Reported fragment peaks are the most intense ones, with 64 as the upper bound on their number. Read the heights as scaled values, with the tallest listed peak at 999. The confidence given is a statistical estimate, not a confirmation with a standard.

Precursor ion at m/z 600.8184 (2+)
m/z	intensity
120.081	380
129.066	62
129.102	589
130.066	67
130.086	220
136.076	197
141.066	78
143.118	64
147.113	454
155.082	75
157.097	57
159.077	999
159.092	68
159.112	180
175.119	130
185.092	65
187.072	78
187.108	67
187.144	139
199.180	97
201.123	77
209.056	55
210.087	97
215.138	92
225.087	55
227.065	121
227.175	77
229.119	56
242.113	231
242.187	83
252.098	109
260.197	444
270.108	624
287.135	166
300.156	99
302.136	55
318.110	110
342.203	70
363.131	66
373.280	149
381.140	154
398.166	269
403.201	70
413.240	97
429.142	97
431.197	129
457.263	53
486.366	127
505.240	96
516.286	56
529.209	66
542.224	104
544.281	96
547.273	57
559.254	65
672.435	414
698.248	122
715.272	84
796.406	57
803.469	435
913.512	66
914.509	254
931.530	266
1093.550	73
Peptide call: [Delta:H(2)C(2)]-DQQMADLILK (moderate)
Fragment assignments: 147.113 [y1], 260.197 [y2], 373.280 [y3], 486.366 [y4], 672.435 [y6], 803.469 [y7], 931.530 [y8], 270.108 [b2], 398.166 [b3], 529.209 [b4], 715.272 [b6], 129.102 [y1-H2O], 130.086 [y1-NH3], 242.187 [y2-H2O], 913.512 [y8-H2O], 914.509 [y8-NH3], 457.263 [y8-H2O(2+)], 252.098 [b2-H2O], 381.140 [b3-NH3], 698.248 [b6-NH3], 242.113 [a2], 159.077 [internal AD-CO], 187.072 [internal AD], 199.180 [internal LI-CO], 201.123 [internal DL-CO], 227.175 [internal LI], 229.119 [internal DL], 300.156 [internal ADL], 318.110 [internal MAD], 342.203 [internal DLI], 413.240 [internal ADLI], 431.197 [internal MADL]

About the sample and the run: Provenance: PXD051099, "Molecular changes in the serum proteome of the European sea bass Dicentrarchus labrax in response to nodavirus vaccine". The sample was obtained from Dicentrarchus labrax. The study characterises the serum proteome of European sea bass by shotgun proteomics and compares serum from fish vaccinated against red-spotted grouper nervous necrosis nodavirus (RGNNV) with serum from unvaccinated fish. Conditions of this sample: material: blood serum. Enzyme used for proteolysis: trypsin. Run on Orbitrap Exploris 480.